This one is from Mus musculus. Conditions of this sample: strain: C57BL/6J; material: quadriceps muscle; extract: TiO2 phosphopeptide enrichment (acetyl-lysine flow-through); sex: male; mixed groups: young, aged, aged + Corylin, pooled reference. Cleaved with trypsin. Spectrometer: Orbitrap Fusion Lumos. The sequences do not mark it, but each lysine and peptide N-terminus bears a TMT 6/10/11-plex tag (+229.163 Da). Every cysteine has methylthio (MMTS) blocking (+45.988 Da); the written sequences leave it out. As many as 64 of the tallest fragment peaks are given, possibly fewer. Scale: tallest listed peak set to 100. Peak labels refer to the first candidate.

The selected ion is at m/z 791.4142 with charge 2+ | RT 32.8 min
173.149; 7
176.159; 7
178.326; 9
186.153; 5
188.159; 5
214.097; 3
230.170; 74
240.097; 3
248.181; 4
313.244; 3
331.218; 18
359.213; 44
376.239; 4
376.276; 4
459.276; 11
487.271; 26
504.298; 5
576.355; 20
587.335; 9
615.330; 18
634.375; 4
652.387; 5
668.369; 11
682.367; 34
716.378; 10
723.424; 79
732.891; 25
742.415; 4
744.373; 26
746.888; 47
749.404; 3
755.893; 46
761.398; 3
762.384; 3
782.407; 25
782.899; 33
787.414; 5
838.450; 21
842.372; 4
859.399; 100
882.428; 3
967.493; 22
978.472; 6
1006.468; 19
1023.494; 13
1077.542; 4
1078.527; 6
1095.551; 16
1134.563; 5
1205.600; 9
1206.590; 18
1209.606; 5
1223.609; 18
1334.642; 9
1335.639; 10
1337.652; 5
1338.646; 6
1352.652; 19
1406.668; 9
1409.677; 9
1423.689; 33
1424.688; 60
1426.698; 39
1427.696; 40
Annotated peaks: whole tag 230.170; a1 331.218; b1 359.213; a2 459.276; b2 487.271; y3 576.355; a3 587.335; b3 615.330; internal FKE 634.375; b7^2+ 682.367; a4 716.378; y4 723.424; b4 744.373; b8^2+ 746.888; internal EDFK 749.404; precursor-18^2+ 782.407; precursor-17^2+ 782.899; y5 838.450; b5-17 842.372; b5 859.399; y6 967.493; a6 978.472; b6 1006.468; y7-18 1077.542; y7-17 1078.527; y7 1095.551; y8-18 1205.600; y8-17 1206.590; y8 1223.609
Peptide call: EQQEDFKEA (prob. 99%)
Chemical formula: C63[13C]8H110N14[15N]2O24; Monoisotopic mass: 1580.8088 Da; Mass error: +3.2 ppm; Bonds covered: 8 of 8; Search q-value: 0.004; Source protein: Myosin light chain 1/3, skeletal muscle isoform (Myl1, P05977); Order taken from the database: none